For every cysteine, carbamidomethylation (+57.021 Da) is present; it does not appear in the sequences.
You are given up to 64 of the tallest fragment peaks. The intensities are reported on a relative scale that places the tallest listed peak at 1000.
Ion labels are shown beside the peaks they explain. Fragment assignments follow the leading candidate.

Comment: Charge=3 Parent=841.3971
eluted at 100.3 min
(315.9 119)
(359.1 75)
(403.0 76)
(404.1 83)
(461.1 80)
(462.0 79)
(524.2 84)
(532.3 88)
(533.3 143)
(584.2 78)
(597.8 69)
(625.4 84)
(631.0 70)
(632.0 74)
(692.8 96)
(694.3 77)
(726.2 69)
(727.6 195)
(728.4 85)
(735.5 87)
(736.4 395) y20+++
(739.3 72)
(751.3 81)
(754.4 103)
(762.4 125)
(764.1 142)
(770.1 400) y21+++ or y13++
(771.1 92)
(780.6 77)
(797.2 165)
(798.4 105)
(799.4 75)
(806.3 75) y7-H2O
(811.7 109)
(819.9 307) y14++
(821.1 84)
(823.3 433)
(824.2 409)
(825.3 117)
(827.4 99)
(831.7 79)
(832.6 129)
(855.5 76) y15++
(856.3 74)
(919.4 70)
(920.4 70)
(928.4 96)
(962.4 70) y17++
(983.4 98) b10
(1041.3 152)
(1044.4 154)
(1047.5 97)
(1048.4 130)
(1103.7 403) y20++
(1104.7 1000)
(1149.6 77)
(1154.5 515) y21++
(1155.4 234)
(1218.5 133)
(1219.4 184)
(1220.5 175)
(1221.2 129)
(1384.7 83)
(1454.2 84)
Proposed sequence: DVTPDATLAVADREM(+15.99)PGFGEQMR (more likely than not) or DVTPDATLAVADREMPGFGEQM(+15.99)R (less likely)
Organism: Escherichia coli

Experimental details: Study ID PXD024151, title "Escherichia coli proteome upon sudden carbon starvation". Organism of origin: Escherichia coli. Conditions of this sample: material: cells. Peptides were generated by digestion with trypsin. Note that the data were acquired on LTQ Orbitrap Elite with CID fragmentation. Fragment m/z values are accurate only to about 0.5.